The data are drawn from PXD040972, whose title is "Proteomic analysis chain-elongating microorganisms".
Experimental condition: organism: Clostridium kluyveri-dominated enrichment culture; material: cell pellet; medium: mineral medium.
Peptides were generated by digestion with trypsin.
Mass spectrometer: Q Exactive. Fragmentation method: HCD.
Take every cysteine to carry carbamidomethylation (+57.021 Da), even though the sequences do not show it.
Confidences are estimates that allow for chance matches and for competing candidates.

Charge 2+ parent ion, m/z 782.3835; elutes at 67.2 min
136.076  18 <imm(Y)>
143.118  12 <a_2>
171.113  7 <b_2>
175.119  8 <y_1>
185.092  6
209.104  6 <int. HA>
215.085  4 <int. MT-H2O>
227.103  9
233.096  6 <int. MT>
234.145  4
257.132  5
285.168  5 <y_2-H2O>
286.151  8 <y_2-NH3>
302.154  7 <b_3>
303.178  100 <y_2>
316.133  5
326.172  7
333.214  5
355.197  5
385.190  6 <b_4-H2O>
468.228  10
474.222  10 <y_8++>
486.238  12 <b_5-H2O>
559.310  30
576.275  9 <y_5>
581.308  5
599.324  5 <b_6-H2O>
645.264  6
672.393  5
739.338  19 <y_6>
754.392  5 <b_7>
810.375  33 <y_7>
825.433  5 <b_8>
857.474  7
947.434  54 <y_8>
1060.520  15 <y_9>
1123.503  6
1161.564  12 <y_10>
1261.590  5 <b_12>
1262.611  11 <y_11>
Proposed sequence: GLMTTIHAYTGDQR (99%)
Mods: none; Intensity explained: 77%; Cleavages seen: 10 of 13; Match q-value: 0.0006; Observed mass: 1562.752 Da